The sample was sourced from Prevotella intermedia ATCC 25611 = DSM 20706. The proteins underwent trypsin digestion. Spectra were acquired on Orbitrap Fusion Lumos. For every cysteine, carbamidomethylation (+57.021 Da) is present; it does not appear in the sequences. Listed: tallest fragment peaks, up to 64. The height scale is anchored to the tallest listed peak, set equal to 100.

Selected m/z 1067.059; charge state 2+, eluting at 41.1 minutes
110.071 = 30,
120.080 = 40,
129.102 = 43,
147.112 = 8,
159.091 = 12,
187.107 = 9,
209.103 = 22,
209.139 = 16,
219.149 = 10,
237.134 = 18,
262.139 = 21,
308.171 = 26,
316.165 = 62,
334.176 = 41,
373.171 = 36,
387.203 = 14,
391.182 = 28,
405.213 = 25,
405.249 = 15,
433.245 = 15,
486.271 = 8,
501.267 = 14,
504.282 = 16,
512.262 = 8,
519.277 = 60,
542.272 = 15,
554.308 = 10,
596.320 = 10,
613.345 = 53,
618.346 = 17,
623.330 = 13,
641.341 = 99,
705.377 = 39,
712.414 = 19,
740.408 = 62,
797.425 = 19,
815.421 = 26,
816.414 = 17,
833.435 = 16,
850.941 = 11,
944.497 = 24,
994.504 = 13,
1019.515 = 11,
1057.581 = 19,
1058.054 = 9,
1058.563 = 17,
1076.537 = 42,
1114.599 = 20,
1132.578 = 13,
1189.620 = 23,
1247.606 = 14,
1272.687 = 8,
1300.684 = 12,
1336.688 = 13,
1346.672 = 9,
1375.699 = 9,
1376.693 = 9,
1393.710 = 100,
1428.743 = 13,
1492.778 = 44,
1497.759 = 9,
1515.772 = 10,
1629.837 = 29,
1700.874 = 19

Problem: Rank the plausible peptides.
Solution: VSFVAHVGFLGWQSVKEDK (confident, 99%)

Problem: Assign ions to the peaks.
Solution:
* 147.112 = y1
* 262.139 = y2
* 391.182 = y3
* 519.277 = y4
* 618.346 = y5
* 705.377 = y6
* 833.435 = y7
* 1019.515 = y8
* 1076.537 = y9
* 1189.620 = y10
* 1336.688 = y11
* 1393.710 = y12
* 1492.778 = y13
* 1629.837 = y14
* 815.421 = y14^2+
* 1700.874 = y15
* 850.941 = y15^2+
* 187.107 = b2
* 334.176 = b3
* 433.245 = b4
* 504.282 = b5
* 641.341 = b6
* 740.408 = b7
* 797.425 = b8
* 944.497 = b9
* 1057.581 = b10
* 1114.599 = b11
* 1300.684 = b12
* 1428.743 = b13
* 1515.772 = b14
* 129.102 = y1-18
* 373.171 = y3-18
* 501.267 = y4-18
* 816.414 = y7-17
* 1375.699 = y12-18
* 1376.693 = y12-17
* 316.165 = b3-18
* 486.271 = b5-18
* 623.330 = b6-18
* 1497.759 = b14-18
* 405.249 = a4
* 613.345 = a6
* 712.414 = a7
* 1272.687 = a12
* 1058.054 = precursor-18^2+
* 209.103 = internal-AH
* 209.139 = internal-HV-28
* 237.134 = internal-HV
* 308.171 = internal-VAH
* 405.213 = internal-SFVA
* 110.071 = imm(H)
* 120.080 = imm(F)
* 159.091 = imm(W)
* 1058.563 = precursor-18^2+ isotope

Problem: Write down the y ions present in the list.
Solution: y1, y2, y3, y4, y5, y6, y7, y8, y9, y10, y11, y12, y13, y14 and y15.

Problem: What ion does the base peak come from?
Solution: The peak at m/z 1393.710 is the ion y12, which here means the last 12 residues (GFLGWQSVKEDK), charge 1+.

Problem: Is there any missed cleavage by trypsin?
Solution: 1; cleavage was missed after K16.